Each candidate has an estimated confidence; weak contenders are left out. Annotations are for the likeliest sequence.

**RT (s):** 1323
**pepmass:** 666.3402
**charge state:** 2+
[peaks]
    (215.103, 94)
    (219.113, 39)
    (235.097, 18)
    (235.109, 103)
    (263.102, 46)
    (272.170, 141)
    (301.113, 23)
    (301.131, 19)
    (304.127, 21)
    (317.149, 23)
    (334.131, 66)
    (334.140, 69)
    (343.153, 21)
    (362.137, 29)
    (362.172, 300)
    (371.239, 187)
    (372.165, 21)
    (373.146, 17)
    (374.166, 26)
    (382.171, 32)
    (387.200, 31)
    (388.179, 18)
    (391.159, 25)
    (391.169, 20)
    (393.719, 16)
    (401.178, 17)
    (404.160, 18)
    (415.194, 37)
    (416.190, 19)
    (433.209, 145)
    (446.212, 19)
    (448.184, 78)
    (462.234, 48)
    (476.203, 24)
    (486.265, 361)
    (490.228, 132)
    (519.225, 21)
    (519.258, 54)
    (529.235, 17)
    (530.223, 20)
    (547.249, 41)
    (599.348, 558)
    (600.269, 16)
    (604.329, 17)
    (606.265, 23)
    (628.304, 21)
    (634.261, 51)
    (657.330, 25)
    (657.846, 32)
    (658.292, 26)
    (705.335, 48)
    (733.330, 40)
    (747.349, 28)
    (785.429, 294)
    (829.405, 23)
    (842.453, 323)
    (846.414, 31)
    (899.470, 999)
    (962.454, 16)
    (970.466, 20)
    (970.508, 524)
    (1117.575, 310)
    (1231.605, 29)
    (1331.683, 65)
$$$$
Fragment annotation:
| m/z | ion |
|---|---|
| 215.10 | b2 |
| 219.11 | int. FA |
| 235.11 | int. DF-CO |
| 263.10 | int. DF |
| 272.17 | y2 |
| 301.13 | int. GGW |
| 334.14 | int. DFA |
| 362.17 | b3 |
| 371.24 | y3 |
| 372.17 | int. AGGW |
| 391.16 | int. DFAG |
| 415.19 | b4-H2O |
| 433.21 | b4 |
| 462.23 | a5 |
| 486.27 | y4 |
| 490.23 | b5 |
| 519.26 | a6 |
| 529.24 | b6-H2O |
| 547.25 | b6 |
| 599.35 | y5 |
| 657.33 | prec-H2O(2+) |
| 705.34 | a7 |
| 733.33 | b7 |
| 785.43 | y6 |
| 842.45 | y7 |
| 846.41 | b8 |
| 899.47 | y8 |
| 970.51 | y9 |
| 1117.58 | y10 |
Peptide call: VDFAGGWLDVPR
How sure: 99%
Modifications: none | Elemental formula: C62H90N16O17 | Mass error: -0.9 ppm | Bonds covered: 9 of 11 | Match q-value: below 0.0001 | Protein's organism: Akkermansia muciniphila | Neutral mass: 1330.666 Da | Order taken from the database: V1-D2, P11-R12

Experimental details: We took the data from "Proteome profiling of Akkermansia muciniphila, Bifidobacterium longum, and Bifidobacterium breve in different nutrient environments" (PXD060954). Sample origin: Akkermansia muciniphila ATCC BAA-835. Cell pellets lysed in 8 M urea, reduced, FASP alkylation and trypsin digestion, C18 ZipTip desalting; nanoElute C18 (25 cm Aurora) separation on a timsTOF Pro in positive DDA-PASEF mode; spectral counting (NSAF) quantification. Proteolysis was carried out with trypsin. Instrument: timsTOF Pro.